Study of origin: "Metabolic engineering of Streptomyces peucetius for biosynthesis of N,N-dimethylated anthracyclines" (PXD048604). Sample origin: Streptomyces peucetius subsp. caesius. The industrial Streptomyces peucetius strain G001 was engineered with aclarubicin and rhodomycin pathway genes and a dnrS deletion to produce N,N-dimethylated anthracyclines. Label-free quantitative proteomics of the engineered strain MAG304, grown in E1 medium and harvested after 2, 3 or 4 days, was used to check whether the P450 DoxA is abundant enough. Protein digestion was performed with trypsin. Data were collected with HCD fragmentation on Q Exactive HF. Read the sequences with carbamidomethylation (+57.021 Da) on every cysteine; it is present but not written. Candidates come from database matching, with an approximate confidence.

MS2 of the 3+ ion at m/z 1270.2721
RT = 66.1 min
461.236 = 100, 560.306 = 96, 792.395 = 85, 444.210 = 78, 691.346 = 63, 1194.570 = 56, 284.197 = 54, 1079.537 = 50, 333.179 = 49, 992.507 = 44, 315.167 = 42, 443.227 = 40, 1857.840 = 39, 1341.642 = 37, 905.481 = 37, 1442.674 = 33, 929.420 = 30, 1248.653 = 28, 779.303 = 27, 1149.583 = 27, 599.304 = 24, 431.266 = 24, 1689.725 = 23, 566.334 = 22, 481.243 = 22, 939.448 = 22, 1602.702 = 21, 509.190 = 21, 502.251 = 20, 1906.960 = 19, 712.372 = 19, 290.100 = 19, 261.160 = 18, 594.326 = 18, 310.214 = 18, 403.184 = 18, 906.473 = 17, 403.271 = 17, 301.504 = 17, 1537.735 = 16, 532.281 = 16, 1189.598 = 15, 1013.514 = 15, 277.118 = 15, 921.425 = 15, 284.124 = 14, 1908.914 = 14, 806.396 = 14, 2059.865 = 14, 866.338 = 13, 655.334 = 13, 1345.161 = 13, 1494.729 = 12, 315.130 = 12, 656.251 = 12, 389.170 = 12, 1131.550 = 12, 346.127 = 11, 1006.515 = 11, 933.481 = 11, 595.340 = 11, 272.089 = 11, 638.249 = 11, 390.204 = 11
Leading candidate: GILFYTEDPIVSSDIVSDPASCTFDSSLTMVQEGK (confidence 99%)
PTMs: only the fixed ones; Formula: C166H258N38O60S2; Theoretical neutral mass: 3807.7747 Da; Intensity explained: 81%; Backbone bonds with an ion: 22 of 34; Observed mass: 3807.794 Da; Residues whose order the peaks leave open: G1-L3, T6-D8, P9-I10, S12-D14, I15-V16, S17-D18, P19-A20, E33-K35
Ions assigned: int. LF 261.16; int. SSD-H2O 272.09; int. DPA 284.12; b3 284.20; int. SSD 290.10; int. PIV 310.21; int. QEG 315.13; y3-H2O 315.17; y3 333.18; int. TED 346.13; int. VSSD 389.17; int. SSDI 403.18; a4 403.27; b4 431.27; y4-H2O 443.23; y4-NH3 444.21; y4 461.24; int. YTED 509.19; y5 560.31; a5 566.33; b5 594.33; int. PIVSSD 599.30; y6 691.35; y7 792.40; b7-H2O 806.40; y8 905.48; b8-H2O 921.43; y17²⁺ 929.42; b8 939.45; y9 992.51; y10 1079.54; b10-H2O 1131.55; b10 1149.58; y11 1194.57; b11 1248.65; y12 1341.64; y13 1442.67; b14 1537.74; y14 1602.70; y15 1689.73; y17 1857.84; y19 2059.87